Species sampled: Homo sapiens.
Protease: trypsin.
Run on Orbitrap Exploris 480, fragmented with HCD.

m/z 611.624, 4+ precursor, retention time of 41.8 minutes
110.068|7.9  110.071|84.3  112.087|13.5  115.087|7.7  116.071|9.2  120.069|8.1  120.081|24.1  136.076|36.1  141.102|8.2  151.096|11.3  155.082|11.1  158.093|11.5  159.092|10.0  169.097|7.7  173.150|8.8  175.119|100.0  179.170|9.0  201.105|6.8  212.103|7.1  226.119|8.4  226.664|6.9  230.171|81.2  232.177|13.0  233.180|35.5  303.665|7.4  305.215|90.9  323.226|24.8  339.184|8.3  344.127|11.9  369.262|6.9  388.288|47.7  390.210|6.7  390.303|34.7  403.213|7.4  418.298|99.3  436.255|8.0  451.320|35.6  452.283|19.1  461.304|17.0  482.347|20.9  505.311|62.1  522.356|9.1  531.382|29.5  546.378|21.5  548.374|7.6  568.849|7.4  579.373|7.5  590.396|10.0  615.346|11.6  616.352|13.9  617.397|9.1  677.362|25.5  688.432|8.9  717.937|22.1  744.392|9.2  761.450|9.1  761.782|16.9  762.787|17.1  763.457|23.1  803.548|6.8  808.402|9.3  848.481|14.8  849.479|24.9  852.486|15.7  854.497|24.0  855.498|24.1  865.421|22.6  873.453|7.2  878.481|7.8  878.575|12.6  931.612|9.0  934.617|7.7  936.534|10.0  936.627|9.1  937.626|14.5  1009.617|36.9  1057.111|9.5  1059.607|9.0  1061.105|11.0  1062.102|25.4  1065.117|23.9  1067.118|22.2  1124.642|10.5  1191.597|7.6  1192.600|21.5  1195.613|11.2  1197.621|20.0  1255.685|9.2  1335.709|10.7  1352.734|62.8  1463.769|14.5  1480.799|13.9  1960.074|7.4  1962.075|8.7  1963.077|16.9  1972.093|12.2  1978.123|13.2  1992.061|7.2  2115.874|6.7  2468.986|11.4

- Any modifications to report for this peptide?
  Yes, as follows: a TMTpro tag on the N-terminus, a TMTpro tag on K3 and a TMTpro tag on K12.

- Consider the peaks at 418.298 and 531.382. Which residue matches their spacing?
  The peaks are 113.084 apart, matching leucine or isoleucine (L/I) with residue mass 113.084.

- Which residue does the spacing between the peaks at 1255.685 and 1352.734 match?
  Taking the difference yields 97.049, in agreement with proline (P), residue mass 97.053.

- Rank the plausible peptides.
  [+304.2071]-IIK[+304.2071]QPMDMGTIK[+304.2071]R
Confidence in the match: 99%
Could also be: none found

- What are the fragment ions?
  175.12 y1, 878.58 y5, 1009.62 y6, 505.31 y6 2+, 1124.64 y7, 1255.69 y8, 1352.73 y9, 1480.80 y10, 418.30 b1, 531.38 b2, 482.35 b3 2+, 546.38 b4 2+, 717.94 b7 2+, 158.09 y1-NH3, 590.40 y2-NH3, 803.55 y4-H2O, 1335.71 y9-NH3, 1463.77 y10-NH3, 390.30 a1, 344.13 internal PMD, 112.09 imm(R-NH3), 305.22 whole tag

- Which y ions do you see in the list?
  y1, y5, y6, y7, y8, y9 and y10.

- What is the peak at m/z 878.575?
  The identity of the m/z 878.575 peak is y5: the last 5 residues (GTIKR), charge 1+.

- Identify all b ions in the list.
  b1, b2, b3, b4 and b7.